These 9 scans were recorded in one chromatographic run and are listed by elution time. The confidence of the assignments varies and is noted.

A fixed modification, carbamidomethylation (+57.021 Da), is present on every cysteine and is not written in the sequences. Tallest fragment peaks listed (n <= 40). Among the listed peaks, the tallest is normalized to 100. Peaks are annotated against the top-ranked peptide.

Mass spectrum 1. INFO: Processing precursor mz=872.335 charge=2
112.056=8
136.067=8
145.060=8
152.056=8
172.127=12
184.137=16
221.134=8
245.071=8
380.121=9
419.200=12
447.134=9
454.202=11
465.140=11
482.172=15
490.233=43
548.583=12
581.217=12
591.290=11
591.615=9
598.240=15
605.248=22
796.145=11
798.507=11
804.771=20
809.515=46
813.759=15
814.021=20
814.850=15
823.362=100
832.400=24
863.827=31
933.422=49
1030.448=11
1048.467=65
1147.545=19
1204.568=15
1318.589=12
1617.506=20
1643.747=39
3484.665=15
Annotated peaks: 145.060 [b2] | 490.233 [y4] | 605.248 [y5] | 823.362 [precursor-H3PO4 2+] | 832.400 [y7] | 863.827 [precursor-NH3 2+] | 933.422 [y8] | 1030.448 [y9-H2O] | 1048.467 [y9] | 1147.545 [y10] | 1204.568 [y11] | 1318.589 [y12]
Top hit: SGS[+79.9663]NNGVDTNLDAEDR [fair, 75%]; or S[+79.9663]GSNNGVDTNLDAEDR [speculative, 15%]
These differ only in where the modification sits.

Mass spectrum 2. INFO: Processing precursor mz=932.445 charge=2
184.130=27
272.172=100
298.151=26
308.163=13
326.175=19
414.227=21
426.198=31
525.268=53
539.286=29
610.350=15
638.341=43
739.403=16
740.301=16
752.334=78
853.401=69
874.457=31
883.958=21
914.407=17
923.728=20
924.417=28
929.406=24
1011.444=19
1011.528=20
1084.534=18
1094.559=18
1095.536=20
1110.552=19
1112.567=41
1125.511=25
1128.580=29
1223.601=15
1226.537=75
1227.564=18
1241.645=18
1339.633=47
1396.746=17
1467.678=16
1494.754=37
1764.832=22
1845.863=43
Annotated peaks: 272.172 [y2] | 308.163 [b3-H2O] | 326.175 [b3] | 426.198 [PEAQ internal] | 525.268 [b5] | 539.286 [PEAQI internal] | 638.341 [b6] | 739.403 [b7] | 752.334 [y6] | 924.417 [y8] | 1011.444 [y9] | 1011.528 [b10] | 1094.559 [b11-H2O] | 1095.536 [b11-NH3] | 1112.567 [b11] | 1125.511 [y10] | 1128.580 [y11-H3PO4] | 1226.537 [y11] | 1241.645 [y12-H3PO4] | 1339.633 [y12] | 1467.678 [y13] | 1494.754 [b15-H3PO4] | 1764.832 [y16]
Top hit: VPEAQITNSATPTTT[+79.9663]PR [good, 85%]; or VPEAQITNSATPT[+79.9663]TTPR [speculative, 5%]; or VPEAQITNSATPTT[+79.9663]TPR [speculative, 5%]
These differ only in where the modification sits.
Modifications: phosphorylation on T15; Cleavages seen: 11 of 16

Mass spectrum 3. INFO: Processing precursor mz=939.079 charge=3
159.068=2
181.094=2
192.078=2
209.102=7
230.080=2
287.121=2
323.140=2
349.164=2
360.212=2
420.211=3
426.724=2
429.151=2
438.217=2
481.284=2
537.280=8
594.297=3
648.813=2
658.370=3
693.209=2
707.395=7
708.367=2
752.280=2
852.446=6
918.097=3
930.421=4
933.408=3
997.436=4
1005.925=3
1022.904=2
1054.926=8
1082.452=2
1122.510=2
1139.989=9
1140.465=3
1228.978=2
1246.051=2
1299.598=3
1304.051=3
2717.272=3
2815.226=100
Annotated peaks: 209.102 [b2] | 349.164 [b4-H2O] | 426.724 [y9 2+] | 438.217 [b5] | 537.280 [b6] | 594.297 [b7] | 658.370 [y7] | 707.395 [b8] | 852.446 [y9] | 933.408 [precursor-NH3 3+] | 1005.925 [y20-H3PO4 2+] | 1054.926 [y20 2+] | 1139.989 [y22 2+] | 1304.051 [y26 2+] | 2815.226 [precursor]
Top hit: AHGTAVGLPSEDDM[+15.9949]GNS[+79.9663]EVGHNALGAGR [tentative, 55%]; or AHGTAVGLPS[+79.9663]EDDM[+15.9949]GNSEVGHNALGAGR [speculative, 35%]
These differ only in where the modification sits.

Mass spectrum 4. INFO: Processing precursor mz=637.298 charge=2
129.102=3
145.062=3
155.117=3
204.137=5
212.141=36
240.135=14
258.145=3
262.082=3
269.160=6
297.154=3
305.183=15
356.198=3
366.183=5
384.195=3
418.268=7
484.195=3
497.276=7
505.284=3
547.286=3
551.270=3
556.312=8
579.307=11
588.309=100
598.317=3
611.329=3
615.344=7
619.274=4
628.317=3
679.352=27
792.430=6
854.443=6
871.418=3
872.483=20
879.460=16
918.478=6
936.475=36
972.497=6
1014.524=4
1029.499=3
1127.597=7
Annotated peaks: 129.102 [y1-H2O] | 145.062 [GS internal] | 204.137 [y2] | 240.135 [b3-H3PO4] | 258.145 [LGS internal] | 297.154 [b4-H3PO4] | 305.183 [y3] | 384.195 [b5-H3PO4] | 418.268 [y4] | 497.276 [b6-H3PO4] | 547.286 [y5-H2O] | 588.309 [precursor-H3PO4 2+] | 679.352 [y6] | 792.430 [y7] | 871.418 [b9-H3PO4] | 872.483 [y9-CH4SO] | 879.460 [y8] | 918.478 [y9-H2O] | 936.475 [y9] | 972.497 [b10-H3PO4] | 1029.499 [b11-H3PO4]
Top hit: GS[+79.9663]LGSLNM[+15.9949]ITGK [firm, 98%]
Modifications: phosphorylation on S2 and oxidation on M8; Cleavages seen: 7 of 11

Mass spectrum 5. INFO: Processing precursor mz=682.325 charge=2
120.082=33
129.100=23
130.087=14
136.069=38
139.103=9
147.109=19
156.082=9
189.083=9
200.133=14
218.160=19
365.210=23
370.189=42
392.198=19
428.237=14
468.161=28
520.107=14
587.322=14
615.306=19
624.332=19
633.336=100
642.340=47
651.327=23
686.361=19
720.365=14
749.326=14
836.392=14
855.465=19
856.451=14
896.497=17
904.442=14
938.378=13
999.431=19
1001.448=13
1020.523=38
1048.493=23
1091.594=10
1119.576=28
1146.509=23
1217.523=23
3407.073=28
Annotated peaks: 120.082 [imm. F] | 130.087 [y1-NH3] | 370.189 [b4-H3PO4] | 468.161 [b4] | 615.306 [y5] | 633.336 [precursor-H3PO4 2+] | 686.361 [y6] | 749.326 [b7] | 896.497 [y8] | 999.431 [b9] | 1119.576 [b11-H3PO4] | 1146.509 [b10] | 1217.523 [b11]
Top hit: GSRS[+79.9663]PLASYFAK [good, 90%]; or GS[+79.9663]RSPLASYFAK [speculative, 10%]
These differ only in where the modification sits.
Modifications: phosphorylation on S4; Cleavages seen: 6 of 11

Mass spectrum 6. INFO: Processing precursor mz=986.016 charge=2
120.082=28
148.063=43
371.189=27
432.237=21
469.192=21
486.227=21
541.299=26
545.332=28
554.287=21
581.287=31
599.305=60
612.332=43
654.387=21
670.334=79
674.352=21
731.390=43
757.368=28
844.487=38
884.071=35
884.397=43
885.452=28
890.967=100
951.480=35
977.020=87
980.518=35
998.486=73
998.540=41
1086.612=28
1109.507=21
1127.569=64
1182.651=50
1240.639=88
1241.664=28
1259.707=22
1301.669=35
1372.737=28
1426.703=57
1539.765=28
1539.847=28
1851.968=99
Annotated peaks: 371.189 [b3] | 432.237 [y4] | 469.192 [b4-NH3] | 486.227 [b4] | 545.332 [y5] | 581.287 [b5-H2O] | 599.305 [b5] | 670.334 [b6] | 731.390 [y7] | 757.368 [b7] | 844.487 [y8] | 977.020 [precursor-H2O 2+] | 980.518 [b9-H2O] | 1086.612 [y10] | 1127.569 [b10] | 1240.639 [b11] | 1372.737 [y13] | 1426.703 [b13] | 1539.765 [b14] | 1851.968 [b17]
Top hit: QLEDIASQLELGEIQLAT [firm, 99%]
Modifications: none; Cleavages seen: 11 of 17; Protein: ATP synthase subunit delta, chloroplastic (ATPD, Q9SSS9)

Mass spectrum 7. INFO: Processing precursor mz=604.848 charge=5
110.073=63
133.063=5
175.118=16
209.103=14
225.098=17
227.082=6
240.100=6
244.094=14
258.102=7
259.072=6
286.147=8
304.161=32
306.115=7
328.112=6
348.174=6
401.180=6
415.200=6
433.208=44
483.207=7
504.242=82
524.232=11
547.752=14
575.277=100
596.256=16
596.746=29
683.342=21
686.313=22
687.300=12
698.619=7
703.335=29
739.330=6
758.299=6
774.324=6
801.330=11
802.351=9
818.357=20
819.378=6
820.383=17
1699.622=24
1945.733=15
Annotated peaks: 110.073 [imm. H] | 175.118 [y1] | 209.103 [HA internal] | 225.098 [b2] | 244.094 [EN internal] | 286.147 [y2-H2O] | 304.161 [y2] | 401.180 [y7-NH3 2+] | 415.200 [y3-H2O] | 433.208 [y3] | 504.242 [y4] | 575.277 [y5] | 686.313 [y6-NH3] | 687.300 [b12-H3PO4 2+] | 703.335 [y6] | 801.330 [y7-NH3] | 818.357 [y7] | 1699.622 [b14] | 1945.733 [b16]
Top hit: HSEENQS[+79.9663]PHHHANNVM[+15.9949]EQDQAAEER [good, 90%]
Modifications: phosphorylation on S7 and oxidation on M16; Cleavages seen: 10 of 24

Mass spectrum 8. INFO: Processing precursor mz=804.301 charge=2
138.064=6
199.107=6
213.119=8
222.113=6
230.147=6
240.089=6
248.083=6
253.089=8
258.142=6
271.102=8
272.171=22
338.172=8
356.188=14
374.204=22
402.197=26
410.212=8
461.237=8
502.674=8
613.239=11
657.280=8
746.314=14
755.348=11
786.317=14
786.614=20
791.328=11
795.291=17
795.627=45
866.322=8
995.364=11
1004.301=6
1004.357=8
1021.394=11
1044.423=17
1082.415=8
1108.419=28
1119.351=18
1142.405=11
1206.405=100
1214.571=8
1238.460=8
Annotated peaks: 271.102 [b4-H2O] | 272.171 [y2] | 374.204 [a5] | 402.197 [b5] | 502.674 [y8 2+] | 613.239 [y5] | 791.328 [y7-H3PO4] | 795.291 [precursor-H2O 2+] | 866.322 [b9] | 995.364 [b10] | 1004.357 [y8] | 1021.394 [y9-H3PO4] | 1082.415 [b11] | 1108.419 [y10-H3PO4] | 1119.351 [y9] | 1142.405 [y10-CH4SO] | 1206.405 [y10] | 1238.460 [b13-H3PO4]
Top hit: GSSGISDDM[+15.9949]ESSS[+79.9663]PR [fair, 80%]; or GSSGISDDM[+15.9949]ES[+79.9663]SSPR [speculative, 10%]; or GSSGISDDM[+15.9949]ESS[+79.9663]SPR [speculative, 10%]
These differ only in where the modification sits.

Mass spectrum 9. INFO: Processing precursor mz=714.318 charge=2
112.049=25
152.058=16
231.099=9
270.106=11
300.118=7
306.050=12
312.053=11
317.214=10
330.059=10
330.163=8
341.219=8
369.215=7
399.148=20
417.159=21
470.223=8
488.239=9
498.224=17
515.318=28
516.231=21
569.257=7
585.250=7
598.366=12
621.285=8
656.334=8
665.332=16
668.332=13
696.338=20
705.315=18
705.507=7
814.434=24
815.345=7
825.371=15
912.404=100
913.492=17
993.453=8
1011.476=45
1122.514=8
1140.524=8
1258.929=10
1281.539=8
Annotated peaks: 231.099 [TE internal] | 270.106 [b3-H2O] | 317.214 [y3] | 330.163 [TEV internal] | 369.215 [PTAV internal] | 399.148 [b4-H2O] | 417.159 [b4] | 498.224 [b5-H2O] | 515.318 [y5] | 516.231 [b5] | 585.250 [b6-H2O] | 598.366 [y6-H3PO4] | 621.285 [y11 2+] | 665.332 [precursor-H3PO4 2+] | 696.338 [y6] | 705.315 [precursor-H2O 2+] | 814.434 [y8-H3PO4] | 815.345 [b8-H3PO4] | 825.371 [y7] | 912.404 [y8] | 913.492 [y9-H3PO4] | 993.453 [y9-H2O] | 1011.476 [y9] | 1122.514 [y10-H2O] | 1140.524 [y10] | 1281.539 [b12]
Top hit: ADTEVSET[+79.9663]PTAVK [firm, 98%]
Modifications: phosphorylation on T8; Cleavages seen: 9 of 12

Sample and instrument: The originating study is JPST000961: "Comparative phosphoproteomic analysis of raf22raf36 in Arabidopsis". Sampled organism(s): Arabidopsis thaliana. The study examines how the Raf-like kinases Raf36 and Raf22, which act downstream of SnRK2 kinases, shape abscisic acid (ABA) signalling in Arabidopsis. Phosphoproteomes of wild-type and raf22raf36-1 double mutant plants were compared to find proteins phosphorylated downstream of these kinases. Enzymatic digestion was performed using trypsin. Instrument | TripleTOF 5600.